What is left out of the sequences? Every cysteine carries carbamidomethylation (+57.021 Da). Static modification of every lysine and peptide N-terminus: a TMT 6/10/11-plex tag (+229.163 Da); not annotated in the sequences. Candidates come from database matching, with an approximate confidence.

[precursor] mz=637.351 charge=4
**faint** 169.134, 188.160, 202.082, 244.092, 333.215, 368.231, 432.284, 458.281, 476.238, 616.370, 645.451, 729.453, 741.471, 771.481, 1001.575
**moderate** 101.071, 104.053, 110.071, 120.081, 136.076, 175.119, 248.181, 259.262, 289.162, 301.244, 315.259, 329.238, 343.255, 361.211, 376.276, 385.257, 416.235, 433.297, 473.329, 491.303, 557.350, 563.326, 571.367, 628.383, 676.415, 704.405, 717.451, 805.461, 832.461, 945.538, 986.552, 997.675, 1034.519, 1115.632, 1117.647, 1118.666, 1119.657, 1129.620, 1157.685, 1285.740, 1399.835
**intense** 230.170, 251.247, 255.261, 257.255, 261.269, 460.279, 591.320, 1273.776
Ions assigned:
mz,ion
591.320,b3+
230.170,cleaved tag
460.279,b2+
704.405,b4+
1285.740,y9+
1157.685,y8+
175.119,y1+
361.211,b1+
101.071,imm Q
832.461,b5+
385.257,y3+
104.053,imm M
563.326,a3+
1034.519,b7+
432.284,a2+
368.231,y3-NH3+
333.215,a1+
Candidate: MVMIQDSNIQTANEKPLR, firm, 99%
Share of listed intensity explained: 34%
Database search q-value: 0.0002
Species: Mytilus galloprovincialis
Neutral mass: 2545.375 Da

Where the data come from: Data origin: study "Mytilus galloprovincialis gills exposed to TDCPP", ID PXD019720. The origin of the sample is Mytilus galloprovincialis. Sample conditions: run type: fraction series; material: gills; mixed conditions: control, solvent control (acetone) and TDCPP 10 µg/L at 7 and 28 days; extract: high pH reversed-phase peptide fraction; fraction: fraction 6. Proteolysis: trypsin. The mass spectrometer used for acquisition was LTQ Orbitrap Elite.